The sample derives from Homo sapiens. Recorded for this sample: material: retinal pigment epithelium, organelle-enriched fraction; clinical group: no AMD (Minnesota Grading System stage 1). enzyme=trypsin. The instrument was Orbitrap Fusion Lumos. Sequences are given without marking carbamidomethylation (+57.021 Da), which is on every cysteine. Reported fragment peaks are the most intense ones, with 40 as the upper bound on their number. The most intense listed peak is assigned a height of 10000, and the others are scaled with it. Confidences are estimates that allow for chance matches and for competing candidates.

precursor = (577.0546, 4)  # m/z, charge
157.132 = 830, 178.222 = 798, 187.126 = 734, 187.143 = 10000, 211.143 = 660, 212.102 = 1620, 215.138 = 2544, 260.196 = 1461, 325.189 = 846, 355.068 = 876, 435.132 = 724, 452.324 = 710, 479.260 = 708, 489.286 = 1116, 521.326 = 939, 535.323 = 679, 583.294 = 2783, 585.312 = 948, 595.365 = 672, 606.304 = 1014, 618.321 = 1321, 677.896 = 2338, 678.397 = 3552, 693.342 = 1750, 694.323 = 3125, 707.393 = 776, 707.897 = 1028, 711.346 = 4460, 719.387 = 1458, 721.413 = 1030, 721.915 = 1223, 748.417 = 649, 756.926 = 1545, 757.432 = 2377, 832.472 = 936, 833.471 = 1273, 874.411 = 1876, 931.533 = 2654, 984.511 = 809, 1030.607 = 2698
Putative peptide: KFNVEKPLIFNTYQCYLK [strong, 90%]
Mass error: -3.6 ppm
Share of listed intensity explained: 30%
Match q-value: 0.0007
Protein match: Proline dehydrogenase 1, mitochondrial (PRODH, O43272)
Location: 400-417
Organism: Homo sapiens
Interpreted peaks:
y2 260.196
internal KPLI 452.324
b4 489.286
b9 2+ 535.323
y4 583.294
y14 3+ 606.304
b5 618.321
y5-NH3 694.323
b12-H2O 2+ 707.393
b12-NH3 2+ 707.897
y5 711.346
y6 874.411
Probably mixed in: TLASPNIVVILCGNKK (3+), giving b2 215.138, y6 719.387, y7 832.472, y8 931.533, y9 1030.607